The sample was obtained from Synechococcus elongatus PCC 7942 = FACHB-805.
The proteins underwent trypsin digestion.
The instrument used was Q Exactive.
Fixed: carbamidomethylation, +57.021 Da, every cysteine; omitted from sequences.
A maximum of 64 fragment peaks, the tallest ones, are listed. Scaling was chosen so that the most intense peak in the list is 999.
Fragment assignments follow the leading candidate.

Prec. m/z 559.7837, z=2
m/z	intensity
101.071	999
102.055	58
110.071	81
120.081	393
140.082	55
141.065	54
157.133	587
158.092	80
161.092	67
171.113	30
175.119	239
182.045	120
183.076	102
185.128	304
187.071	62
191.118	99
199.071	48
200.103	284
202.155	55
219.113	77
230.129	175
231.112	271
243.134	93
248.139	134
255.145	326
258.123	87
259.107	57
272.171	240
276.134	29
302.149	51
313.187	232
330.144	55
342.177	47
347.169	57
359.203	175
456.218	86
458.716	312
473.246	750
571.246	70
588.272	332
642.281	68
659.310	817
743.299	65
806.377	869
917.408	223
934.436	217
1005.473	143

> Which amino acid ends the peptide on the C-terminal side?
Arginine (R)

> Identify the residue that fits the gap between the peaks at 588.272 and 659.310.
That is a gap of 71.038, so it matches alanine (A) (residue mass 71.037).

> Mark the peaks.
101.071	imm(Q)
806.377	y7
659.310	y6
473.246	y4
157.133	a2
120.081	imm(F)
588.272	y5
255.145	y2-NH3
458.716	y8-H2O++
185.128	b2
200.103	AQ internal
272.171	y2
175.119	y1
313.187	b3
917.408	y8-NH3
934.436	y8
359.203	y3
1005.473	y9
248.139	QF-CO internal
191.118	FA-CO internal
456.218	y4-NH3
158.092	y1-NH3
219.113	FA internal
571.246	y5-NH3
642.281	y6-NH3
187.071	AD internal
347.169	AQF internal
342.177	y3-NH3
276.134	QF internal

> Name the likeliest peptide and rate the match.
LAQFADNSPR
Probability: 99%

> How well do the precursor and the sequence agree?
Since the calculated m/z is 559.7831, the error works out to +1.1 ppm.

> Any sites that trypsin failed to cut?
The peptide contains none.